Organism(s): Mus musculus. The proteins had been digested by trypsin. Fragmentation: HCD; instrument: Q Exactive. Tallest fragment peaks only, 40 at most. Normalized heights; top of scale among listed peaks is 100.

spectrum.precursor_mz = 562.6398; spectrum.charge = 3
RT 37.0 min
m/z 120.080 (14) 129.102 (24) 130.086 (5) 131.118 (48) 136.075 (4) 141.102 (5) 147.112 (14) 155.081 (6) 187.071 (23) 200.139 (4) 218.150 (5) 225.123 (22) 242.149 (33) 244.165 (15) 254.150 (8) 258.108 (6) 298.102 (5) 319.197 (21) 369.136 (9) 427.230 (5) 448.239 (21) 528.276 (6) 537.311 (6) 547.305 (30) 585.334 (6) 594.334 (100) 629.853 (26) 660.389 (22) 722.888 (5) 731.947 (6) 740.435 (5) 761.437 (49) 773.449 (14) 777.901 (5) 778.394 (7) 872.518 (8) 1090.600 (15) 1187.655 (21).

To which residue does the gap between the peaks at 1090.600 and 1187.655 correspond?
The gap amounts to 97.055; the matching residue is proline (P) at residue mass 97.053.

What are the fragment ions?
y1 at 147.112, y2 at 218.150, y3 at 319.197, y4 at 448.239, y5 at 547.305, y6 at 660.389, y7 at 761.437, y9 at 1090.600, y10 at 1187.655, y10++ at 594.334, y11++ at 629.853, y13++ at 722.888, b2 at 242.149, y1-H2O at 129.102, y1-NH3 at 130.086, y2-H2O at 200.139, y10-H2O++ at 585.334, y14-H2O++ at 777.901, y14-NH3++ at 778.394, b2-NH3 at 225.123, int(GE) at 187.071, int(GEA) at 258.108, int(PSK[+114.0429]) at 427.230, int(PSK[+114.0429]T) at 528.276

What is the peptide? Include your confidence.
LQGEAPSK[+114.0429]TLVETAK [99%]